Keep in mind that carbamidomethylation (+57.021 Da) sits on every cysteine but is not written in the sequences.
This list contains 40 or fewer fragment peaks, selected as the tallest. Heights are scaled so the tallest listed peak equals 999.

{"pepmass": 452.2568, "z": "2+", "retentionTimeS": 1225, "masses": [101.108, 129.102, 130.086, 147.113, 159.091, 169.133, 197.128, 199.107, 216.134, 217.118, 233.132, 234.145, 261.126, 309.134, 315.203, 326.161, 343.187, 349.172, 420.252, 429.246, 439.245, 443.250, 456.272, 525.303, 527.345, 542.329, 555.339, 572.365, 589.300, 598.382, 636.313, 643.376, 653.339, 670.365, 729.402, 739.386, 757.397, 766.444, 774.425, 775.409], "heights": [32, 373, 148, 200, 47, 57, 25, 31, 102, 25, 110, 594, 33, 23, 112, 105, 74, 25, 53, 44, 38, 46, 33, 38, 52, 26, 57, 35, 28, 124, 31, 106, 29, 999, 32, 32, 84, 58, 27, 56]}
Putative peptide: WRLVDSK, 0.99
PTMs: none | Formula: C41H66N12O11 | Theoretical neutral mass: 902.4974 Da | Precursor mass error: +1.8 ppm | Intensity explained: 75% | Cleavages seen: 5 of 6 | Source protein: Fatty acid-binding protein 5 (FABP5, Q01469) | Position in protein: 11-17 | Measured neutral mass: 902.499 Da | Order taken from the database: W1-R2
Identified fragments:
101.108,imm. K
129.102,y1-H2O
130.086,y1-NH3
147.113,y1
159.091,imm. W
216.134,y2-H2O
217.118,y2-NH3
234.145,y2
326.161,b2-NH3
343.187,b2
349.172,y3
439.245,b3-NH3
443.250,p-H2O^2+
456.272,b3
527.345,a4
555.339,b4
653.339,b5-NH3
670.365,b5
729.402,a6
739.386,b6-H2O
757.397,b6

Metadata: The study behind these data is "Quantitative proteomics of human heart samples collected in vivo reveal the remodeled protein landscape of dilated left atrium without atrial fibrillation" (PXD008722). The sample was taken from Homo sapiens. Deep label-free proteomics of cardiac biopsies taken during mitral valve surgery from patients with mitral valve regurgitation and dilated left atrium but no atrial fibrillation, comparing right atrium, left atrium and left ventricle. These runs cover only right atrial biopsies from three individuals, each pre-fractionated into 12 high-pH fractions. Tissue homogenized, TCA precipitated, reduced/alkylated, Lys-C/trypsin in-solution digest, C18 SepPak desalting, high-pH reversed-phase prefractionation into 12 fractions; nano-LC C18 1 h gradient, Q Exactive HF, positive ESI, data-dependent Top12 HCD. The sample: material: right atrium biopsy; clinical group: mitral valve regurgitation; fraction: 7. The protease used was trypsin. Fragmentation by HCD.